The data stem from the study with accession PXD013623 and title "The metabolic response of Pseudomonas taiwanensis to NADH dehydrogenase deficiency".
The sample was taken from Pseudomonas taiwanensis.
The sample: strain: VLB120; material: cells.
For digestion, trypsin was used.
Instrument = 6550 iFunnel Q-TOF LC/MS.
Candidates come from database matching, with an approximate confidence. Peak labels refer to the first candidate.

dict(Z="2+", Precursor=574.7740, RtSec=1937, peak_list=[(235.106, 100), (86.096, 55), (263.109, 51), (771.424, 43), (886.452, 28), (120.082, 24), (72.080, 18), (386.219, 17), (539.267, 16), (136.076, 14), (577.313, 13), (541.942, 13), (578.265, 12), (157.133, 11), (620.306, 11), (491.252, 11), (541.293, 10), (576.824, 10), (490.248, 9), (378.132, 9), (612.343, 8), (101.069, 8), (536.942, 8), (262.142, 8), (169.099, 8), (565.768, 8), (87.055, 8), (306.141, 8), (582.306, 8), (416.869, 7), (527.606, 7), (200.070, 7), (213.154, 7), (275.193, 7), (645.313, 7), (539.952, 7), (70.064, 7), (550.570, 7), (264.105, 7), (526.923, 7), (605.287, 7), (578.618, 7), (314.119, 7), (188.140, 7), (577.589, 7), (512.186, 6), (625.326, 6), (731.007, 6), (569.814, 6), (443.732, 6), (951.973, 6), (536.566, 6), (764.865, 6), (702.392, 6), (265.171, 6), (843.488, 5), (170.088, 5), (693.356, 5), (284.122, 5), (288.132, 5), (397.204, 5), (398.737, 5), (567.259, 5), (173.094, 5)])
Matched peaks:
ion	m/z
y2+ +DK	262.142
y4+ +LD	490.248
y7+ +PAL	771.424
y7++	386.219
y8+ +D	886.452
y8++	443.732
b3+ +DFD	378.132
a2+	235.106
precursor-H2O++	565.768
int(PA)	169.099
int(PALLDD)	625.326
immonium P	70.064
immonium L/I	86.096
immonium F	120.082
First choice: DFDPALLDDK (strong)
Chemical formula: C51H77N11O19; Calculated mass: 1147.5397 Da; Neutral mass: 1147.533 Da; Stretches of unproven order: D1-F2, P4-L6, L7-D8, D9-K10